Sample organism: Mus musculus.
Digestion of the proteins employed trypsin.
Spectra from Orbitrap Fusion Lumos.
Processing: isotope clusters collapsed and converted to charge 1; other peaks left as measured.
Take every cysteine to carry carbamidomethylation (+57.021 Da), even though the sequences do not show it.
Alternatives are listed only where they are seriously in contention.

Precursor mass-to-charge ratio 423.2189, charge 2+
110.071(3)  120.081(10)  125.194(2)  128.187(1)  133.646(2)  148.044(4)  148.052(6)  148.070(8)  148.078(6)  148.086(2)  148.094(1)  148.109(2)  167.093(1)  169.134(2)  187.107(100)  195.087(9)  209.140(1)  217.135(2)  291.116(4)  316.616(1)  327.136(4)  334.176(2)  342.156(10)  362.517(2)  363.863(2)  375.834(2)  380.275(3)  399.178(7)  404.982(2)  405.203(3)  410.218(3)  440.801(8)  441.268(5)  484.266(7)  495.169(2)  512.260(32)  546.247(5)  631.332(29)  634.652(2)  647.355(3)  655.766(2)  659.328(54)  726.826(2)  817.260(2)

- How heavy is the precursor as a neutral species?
  844.423 Da, from (m/z − 1.00728) × 2.

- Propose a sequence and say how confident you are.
  GHFGLFPA, probable

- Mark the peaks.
  110.071 is imm H | 120.081 is imm F | 167.093 is a(2) | 187.107 is y(2) | 195.087 is b(2) | 334.176 is y(3) | 342.156 is b(3) | 399.178 is b(4) | 484.266 is a(5) | 512.260 is b(5) | 631.332 is a(6) | 659.328 is b(6)

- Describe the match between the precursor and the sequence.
  The calculated m/z equals 423.2189; accordingly, the error equals +0.1 ppm.

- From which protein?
  Hematopoietic lineage cell-specific protein (Hcls1, P49710), residues 473 to 480.

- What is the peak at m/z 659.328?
  The peak at m/z 659.328 is assigned to b(6), which represents the first 6 residues (GHFGLF), charge 1+.

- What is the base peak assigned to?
  The ion observed at m/z 187.107 is y(2). It represents the last 2 residues (PA), charge 1+.